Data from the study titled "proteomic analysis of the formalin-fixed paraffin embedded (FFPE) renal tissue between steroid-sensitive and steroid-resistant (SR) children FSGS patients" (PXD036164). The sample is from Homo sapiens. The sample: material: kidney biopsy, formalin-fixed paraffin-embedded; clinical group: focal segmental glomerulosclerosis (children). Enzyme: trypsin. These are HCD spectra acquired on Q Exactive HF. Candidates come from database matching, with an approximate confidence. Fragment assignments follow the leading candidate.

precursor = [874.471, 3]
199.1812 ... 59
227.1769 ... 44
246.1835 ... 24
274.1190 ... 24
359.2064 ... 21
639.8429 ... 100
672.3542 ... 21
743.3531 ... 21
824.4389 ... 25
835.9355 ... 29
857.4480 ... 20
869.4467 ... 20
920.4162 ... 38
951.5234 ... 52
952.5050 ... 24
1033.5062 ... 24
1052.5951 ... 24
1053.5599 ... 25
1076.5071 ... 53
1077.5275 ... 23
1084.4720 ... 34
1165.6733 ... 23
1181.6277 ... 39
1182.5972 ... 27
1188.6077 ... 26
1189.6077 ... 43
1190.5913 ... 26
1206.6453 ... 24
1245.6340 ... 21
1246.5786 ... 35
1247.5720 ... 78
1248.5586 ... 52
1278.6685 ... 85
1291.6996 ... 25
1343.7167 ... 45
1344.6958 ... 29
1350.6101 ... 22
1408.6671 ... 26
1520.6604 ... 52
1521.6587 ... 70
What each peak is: {"639.8429": "y11++", "1278.6685": "y11", "951.5234": "b9", "1343.7167": "b13", "1189.6077": "b12-NH3", "1181.6277": "y10", "835.9355": "y15++", "1188.6077": "b22++", "1206.6453": "b12", "246.1835": "y2", "672.3542": "b13++"}
Best candidate: KPADLQNLAPGTHPPFITFNSEVK
Certainty: 60%
Measured neutral mass: 2620.391 Da